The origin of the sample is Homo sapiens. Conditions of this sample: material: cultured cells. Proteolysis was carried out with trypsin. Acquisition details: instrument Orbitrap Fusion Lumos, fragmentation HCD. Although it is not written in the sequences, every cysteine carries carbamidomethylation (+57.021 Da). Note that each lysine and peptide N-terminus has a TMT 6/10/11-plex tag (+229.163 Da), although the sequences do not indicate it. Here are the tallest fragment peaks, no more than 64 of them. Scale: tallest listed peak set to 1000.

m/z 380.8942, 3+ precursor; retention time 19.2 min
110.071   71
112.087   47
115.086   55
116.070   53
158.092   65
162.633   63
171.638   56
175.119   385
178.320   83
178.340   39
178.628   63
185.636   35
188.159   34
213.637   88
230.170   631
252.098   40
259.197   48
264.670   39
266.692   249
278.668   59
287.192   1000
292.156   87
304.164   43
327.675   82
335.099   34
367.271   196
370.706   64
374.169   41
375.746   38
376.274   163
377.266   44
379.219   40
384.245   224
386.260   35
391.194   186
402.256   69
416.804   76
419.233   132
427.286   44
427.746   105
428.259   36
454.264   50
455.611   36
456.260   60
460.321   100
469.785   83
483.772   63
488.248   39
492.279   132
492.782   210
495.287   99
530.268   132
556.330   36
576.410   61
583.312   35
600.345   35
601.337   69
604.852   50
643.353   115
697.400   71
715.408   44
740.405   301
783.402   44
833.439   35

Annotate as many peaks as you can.
112.087  imm. R-NH3
158.092  y1-NH3
175.119  y1
230.170  tag ion
259.197  a1
287.192  b1
304.164  y2
370.706  y6-NH3^2+
374.169  y3-NH3
375.746  b5^2+
379.219  y6^2+
384.245  b2
391.194  y3
419.233  y7-NH3^2+
427.746  y7^2+
530.268  y4-NH3
643.353  y5-NH3
740.405  y6-NH3

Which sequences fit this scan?
GPPLRSER (99%)

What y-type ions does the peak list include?
y1, y2, y3, y6 and y7.

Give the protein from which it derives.
Eukaryotic translation initiation factor 3 subunit A (EIF3A, Q14152), residues 1297 to 1304.

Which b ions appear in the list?
b1, b2 and b5.